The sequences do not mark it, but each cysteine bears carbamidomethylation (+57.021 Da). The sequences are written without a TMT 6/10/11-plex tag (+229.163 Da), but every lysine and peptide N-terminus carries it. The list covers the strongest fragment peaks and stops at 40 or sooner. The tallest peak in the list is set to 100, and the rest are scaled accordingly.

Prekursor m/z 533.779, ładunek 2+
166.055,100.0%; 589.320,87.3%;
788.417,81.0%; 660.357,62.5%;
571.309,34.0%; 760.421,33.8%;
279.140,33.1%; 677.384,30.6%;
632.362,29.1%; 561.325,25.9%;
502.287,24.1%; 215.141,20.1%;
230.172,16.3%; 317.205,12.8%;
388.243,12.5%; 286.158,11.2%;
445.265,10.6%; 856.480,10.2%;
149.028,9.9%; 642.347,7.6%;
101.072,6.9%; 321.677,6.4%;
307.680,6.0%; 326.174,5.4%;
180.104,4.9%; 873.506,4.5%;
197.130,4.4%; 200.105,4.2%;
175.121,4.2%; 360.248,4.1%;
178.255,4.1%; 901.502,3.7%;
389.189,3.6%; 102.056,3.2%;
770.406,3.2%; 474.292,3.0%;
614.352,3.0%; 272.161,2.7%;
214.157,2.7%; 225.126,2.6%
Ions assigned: {"166.055": "y1", "279.140": "y2", "317.205": "b1", "388.243": "b2", "445.265": "b3", "502.287": "b4", "589.320": "b5", "660.357": "b6", "788.417": "b7", "901.502": "b8", "102.056": "y1-CH4SO", "215.141": "y2-CH4SO", "389.189": "y3-H2O", "571.309": "b5-H2O", "642.347": "b6-H2O", "770.406": "b7-H2O", "360.248": "a2", "474.292": "a4", "561.325": "a5", "632.362": "a6", "760.421": "a7", "873.506": "a8", "200.105": "int(AQ)", "101.072": "imm. Q", "230.172": "whole tag"}
Top candidate: SAGGSAQLM(+15.99)
Match confidence: 99%
Theoretical neutral mass: 1065.5327 Da
Share of listed intensity explained: 85%
Bonds covered: 8 of 8
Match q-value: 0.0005
Protein match: Large ribosomal subunit protein uL2 (rplB, B8G1W9)
Protein positions: 157-165
Protein's organism: Desulfitobacterium hafniense
Measured neutral mass: 1065.543 Da
Stretches of unproven order: none

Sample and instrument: The analysed material came from Desulfitobacterium hafniense DCB-2. Experimental condition: strain: DCB-2; material: cells; extract: OFF-Gel peptide fraction; fraction: 06. Digestion protease: trypsin. Instrument: Orbitrap Fusion Lumos (fragmentation by HCD).